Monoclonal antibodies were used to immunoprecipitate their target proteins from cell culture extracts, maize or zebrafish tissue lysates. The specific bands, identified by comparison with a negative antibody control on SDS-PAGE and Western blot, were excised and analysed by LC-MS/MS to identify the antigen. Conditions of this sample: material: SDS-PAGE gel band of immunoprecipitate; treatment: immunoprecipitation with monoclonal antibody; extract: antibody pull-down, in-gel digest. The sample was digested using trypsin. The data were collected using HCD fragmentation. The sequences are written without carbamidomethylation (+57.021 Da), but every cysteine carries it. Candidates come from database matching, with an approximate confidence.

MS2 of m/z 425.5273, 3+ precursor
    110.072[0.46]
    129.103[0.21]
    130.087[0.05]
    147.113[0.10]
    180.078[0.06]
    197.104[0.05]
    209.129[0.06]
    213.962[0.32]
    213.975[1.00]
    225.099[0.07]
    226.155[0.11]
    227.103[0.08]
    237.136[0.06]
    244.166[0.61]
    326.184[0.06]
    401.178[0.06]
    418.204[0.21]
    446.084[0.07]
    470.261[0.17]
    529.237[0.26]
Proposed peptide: RDEQM[+15.9949]EPEPK, confident
Formula: C51H83N15O21S; Monoisotopic mass: 1273.5609 Da; Matched intensity: 38%; Bond coverage: 5 of 9; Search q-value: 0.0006; Observed mass: 1273.560 Da
Matched peaks: 147.113 y_1; 244.166 y_2; 470.261 y_4; 401.178 b_3; 529.237 b_4; 129.103 y_1-H2O; 130.087 y_1-NH3; 226.155 y_2-H2O